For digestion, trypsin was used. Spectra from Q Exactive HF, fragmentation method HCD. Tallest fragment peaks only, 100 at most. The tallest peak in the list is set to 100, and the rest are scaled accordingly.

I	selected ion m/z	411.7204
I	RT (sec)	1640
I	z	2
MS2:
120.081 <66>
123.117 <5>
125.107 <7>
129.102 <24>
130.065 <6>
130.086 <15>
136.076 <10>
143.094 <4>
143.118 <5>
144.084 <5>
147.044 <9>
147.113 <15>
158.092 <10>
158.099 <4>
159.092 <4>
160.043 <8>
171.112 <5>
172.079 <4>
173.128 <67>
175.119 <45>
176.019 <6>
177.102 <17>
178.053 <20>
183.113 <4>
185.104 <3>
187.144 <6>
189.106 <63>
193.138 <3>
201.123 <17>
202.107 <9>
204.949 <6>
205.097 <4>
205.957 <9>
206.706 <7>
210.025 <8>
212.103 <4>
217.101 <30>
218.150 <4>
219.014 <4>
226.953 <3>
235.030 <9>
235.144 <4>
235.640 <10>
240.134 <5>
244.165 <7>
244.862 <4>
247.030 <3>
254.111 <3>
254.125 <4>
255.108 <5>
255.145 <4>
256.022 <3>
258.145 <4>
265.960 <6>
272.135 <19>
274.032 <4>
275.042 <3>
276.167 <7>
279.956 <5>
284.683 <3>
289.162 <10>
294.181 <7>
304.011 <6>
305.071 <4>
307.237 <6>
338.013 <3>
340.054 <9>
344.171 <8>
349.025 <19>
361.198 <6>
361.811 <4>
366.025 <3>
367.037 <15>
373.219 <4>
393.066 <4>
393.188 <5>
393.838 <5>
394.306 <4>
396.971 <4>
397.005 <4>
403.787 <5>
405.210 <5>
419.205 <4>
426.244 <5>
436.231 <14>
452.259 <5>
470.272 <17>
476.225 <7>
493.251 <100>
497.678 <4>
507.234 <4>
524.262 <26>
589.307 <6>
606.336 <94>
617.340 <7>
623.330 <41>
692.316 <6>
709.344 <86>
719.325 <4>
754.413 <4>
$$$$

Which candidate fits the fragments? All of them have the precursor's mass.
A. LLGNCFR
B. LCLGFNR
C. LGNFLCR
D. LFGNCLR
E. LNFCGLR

B: LCLGFNR.

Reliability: high, 99%
Marked peaks:
120.081: immonium F
143.118: int(LG-CO)
158.092: y1-NH3
171.112: int(LG)
175.119: y1
177.102: int(GF-CO)
189.106: a2
205.097: int(GF)
217.101: b2
272.135: y2-NH3
289.162: y2
419.205: y3-NH3
436.231: y3
476.225: y4-NH3
493.251: y4
589.307: y5-NH3
606.336: y5
692.316: y6-NH3
709.344: y6